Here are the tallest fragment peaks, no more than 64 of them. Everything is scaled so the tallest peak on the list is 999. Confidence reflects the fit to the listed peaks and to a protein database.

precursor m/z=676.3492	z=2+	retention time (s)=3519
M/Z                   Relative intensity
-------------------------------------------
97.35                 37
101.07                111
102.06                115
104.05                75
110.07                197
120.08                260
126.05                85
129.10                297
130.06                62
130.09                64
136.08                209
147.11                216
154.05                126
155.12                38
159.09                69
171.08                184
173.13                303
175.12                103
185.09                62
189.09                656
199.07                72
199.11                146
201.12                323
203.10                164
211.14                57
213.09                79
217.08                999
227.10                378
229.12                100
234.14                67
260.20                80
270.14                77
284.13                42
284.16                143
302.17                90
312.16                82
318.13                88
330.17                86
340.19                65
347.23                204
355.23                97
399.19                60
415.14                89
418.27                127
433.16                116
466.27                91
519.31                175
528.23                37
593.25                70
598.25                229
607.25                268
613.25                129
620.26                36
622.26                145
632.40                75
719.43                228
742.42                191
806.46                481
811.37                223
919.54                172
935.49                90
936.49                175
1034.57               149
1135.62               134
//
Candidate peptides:
1. SETDLSSLTASIK - very high
Modified residues: none
Precursor mass error: -3.0 ppm
From protein: Filamin-B (FLNB, O75369)
Organism: Homo sapiens
Annotated peaks: 147.11 is y1; 260.20 is y2; 347.23 is y3; 418.27 is y4; 519.31 is y5; 632.40 is y6; 719.43 is y7; 806.46 is y8; 919.54 is y9; 1034.57 is y10; 1135.62 is y11; 217.08 is b2; 318.13 is b3; 433.16 is b4; 129.10 is y1-H2O; 130.09 is y1-NH3; 199.07 is b2-H2O; 415.14 is b4-H2O; 528.23 is b5-H2O; 189.09 is a2; 173.13 is LS-CO internal; 201.12 is LS internal; 229.12 is DL internal; 284.16 is SLT-H2O internal; 302.17 is SLT internal; 312.16 is TDL-H2O internal; 330.17 is TDL internal; 102.06 is Imm-E

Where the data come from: The sample analysed here came from Homo sapiens. Sample conditions: clinical group: rheumatoid arthritis; material: CD14+ monocytes; treatment: tocilizumab; time: 4 months; method: LC-MS/MS Q Exactive. Fragmentation: HCD.